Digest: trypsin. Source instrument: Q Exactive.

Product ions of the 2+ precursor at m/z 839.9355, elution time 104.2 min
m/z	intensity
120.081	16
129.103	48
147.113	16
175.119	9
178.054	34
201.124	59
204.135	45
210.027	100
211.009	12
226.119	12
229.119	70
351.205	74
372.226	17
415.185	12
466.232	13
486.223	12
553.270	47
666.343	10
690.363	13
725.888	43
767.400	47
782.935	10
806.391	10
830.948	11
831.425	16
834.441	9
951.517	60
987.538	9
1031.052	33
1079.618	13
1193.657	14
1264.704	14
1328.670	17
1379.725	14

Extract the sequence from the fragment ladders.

Precursor record: m/z 839.9355 | charge 2+ | neutral mass 1677.856 Da.

From a start of water plus a proton (19.018), the y ions read from the C-terminal end:
y1 147.113: +128.095 = K
y2 204.135: +57.022 = G
y3 351.205: +147.070 = F
y4 466.232: +115.027 = D
y5 553.270: +87.038 = S
y6 666.343: +113.073 = L/I
y7 767.400: +101.057 = T
y9 951.517: +184.117 = a gap that could be A + L/I
y10 1079.618: +128.101 = K
y11 1193.657: +114.039 = N
y12 1264.704: +71.047 = A
y13 1379.725: +115.021 = D
Remaining mass between the last y ion and MH+: 299.14 = residues not identified by this step

Beginning at a proton (1.007), read the b ions from the N-terminus:
b2 229.119: +228.112 = a gap that could be D + L/I, or E + V, or M + P
b? 415.185: +186.066 = a gap that could be W, or A + D, or E + G
b? 486.223: +71.038 = A
b? 1328.670: +842.447 = residues not identified by this step
Going from the last b ion to the whole peptide (MH+ minus water): 332.18 = residues not identified by this step

Across the two ladders, b 229.119 to the complement of y 1379.725: 71.03 = A

Result: [gap 228.112]ADANK[gap 184.117]TLSDFGK, incomplete where a mass is shown. L stands for leucine or isoleucine, which have the same mass.

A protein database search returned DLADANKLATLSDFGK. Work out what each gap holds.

DL weighs 228.111, for the gap of 228.112.
LA weighs 184.121, for the gap of 184.117.
Total: 1677.857 Da calculated, 1677.856 Da from the precursor.

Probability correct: 99%
Assignments: y1 147.113, y2 204.135, y3 351.205, y4 466.232, y5 553.270, y6 666.343, y7 767.400, y9 951.517, y10 1079.618, y11 1193.657, y12 1264.704, y13 1379.725, y13++ 690.363, y14++ 725.888, b2 229.119, b4 415.185, b5 486.223, b13 1328.670, y1-H2O 129.103, a2 201.124, precursor-H2O++ 830.948, precursor-NH3++ 831.425, imm F 120.081